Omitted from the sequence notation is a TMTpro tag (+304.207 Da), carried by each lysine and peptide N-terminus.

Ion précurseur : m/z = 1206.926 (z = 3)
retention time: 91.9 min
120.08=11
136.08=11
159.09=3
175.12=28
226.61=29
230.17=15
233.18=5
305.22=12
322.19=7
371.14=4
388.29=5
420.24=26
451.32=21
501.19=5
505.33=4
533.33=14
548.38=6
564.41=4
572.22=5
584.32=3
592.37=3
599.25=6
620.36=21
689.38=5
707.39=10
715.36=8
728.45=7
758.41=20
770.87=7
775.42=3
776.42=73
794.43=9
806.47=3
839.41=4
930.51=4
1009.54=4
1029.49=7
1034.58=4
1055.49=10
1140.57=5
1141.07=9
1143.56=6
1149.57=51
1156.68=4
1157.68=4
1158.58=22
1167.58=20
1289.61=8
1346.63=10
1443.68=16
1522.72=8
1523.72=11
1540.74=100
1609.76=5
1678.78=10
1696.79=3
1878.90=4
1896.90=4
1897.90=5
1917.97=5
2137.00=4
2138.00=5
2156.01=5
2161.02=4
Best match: TSSGSDTDIYSFHSATEQEDLLSDIQQAIR
Assignment confidence: 60%
Matched peaks: 120.08 -> immonium F, 136.08 -> immonium Y, 175.12 -> y_1, 305.22 -> cleaved tag, 728.45 -> y_6, 839.41 -> b_6, 930.51 -> y_8, 1055.49 -> b_8, 1156.68 -> y_10, 1157.68 -> y_10+i

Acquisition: The analysed material came from Mus musculus. Recorded for this sample: run type: fraction series; material: neocortex; fraction: basic pH fraction 54. enzyme=trypsin. Setup: Orbitrap Exploris 480, HCD.